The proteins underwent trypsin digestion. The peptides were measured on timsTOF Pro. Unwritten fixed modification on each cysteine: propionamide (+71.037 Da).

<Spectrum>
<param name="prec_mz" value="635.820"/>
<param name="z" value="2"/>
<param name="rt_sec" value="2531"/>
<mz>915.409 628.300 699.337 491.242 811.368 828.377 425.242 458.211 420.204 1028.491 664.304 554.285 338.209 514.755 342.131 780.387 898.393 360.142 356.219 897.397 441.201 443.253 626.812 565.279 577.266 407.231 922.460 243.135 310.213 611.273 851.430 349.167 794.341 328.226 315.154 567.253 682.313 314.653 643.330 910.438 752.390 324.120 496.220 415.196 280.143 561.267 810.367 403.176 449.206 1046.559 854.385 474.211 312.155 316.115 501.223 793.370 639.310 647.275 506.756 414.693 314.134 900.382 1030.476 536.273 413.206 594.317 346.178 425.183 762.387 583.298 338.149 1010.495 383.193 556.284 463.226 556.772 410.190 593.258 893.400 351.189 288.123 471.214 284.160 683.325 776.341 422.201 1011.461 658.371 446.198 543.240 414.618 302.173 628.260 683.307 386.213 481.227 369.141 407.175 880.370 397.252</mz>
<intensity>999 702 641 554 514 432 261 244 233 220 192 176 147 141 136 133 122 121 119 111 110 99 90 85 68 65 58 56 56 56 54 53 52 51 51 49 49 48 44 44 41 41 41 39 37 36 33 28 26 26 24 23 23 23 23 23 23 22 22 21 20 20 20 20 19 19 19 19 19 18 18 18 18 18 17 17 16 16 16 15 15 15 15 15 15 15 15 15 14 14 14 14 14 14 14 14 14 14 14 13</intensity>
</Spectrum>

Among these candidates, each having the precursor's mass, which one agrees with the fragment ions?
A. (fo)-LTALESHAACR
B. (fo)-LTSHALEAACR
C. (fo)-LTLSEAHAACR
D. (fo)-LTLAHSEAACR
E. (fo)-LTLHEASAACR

Chosen: C ((fo)-LTLSEAHAACR). Count of matched b and y ions: 13 for A, 10 for B, 20 for C, 13 for D and 13 for E.

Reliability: fairly high
Fragment annotation: [(243.135, "b2"), (280.143, "AHA internal"), (284.160, "TLS-H2O internal"), (302.173, "TLS internal"), (314.653, "y5++"), (328.226, "a3"), (338.149, "EAH internal"), (338.209, "b3-H2O"), (349.167, "y2"), (356.219, "b3"), (403.176, "y3-NH3"), (414.693, "y7++"), (420.204, "y3"), (425.242, "b4-H2O"), (443.253, "b4"), (449.206, "y8-H2O++"), (458.211, "y8++"), (474.211, "y4-NH3"), (491.242, "y4"), (514.755, "y9++"), (554.285, "b5-H2O"), (565.279, "y10++"), (611.273, "y5-NH3"), (626.812, "precursor-H2O++"), (628.300, "y5"), (643.330, "b6"), (682.313, "y6-NH3"), (699.337, "y6"), (752.390, "a7"), (762.387, "b7-H2O"), (780.387, "b7"), (810.367, "y7-H2O"), (828.377, "y7"), (851.430, "b8"), (897.397, "y8-H2O"), (898.393, "y8-NH3"), (915.409, "y8"), (922.460, "b9"), (1010.495, "y9-H2O"), (1011.461, "y9-NH3"), (1028.491, "y9")]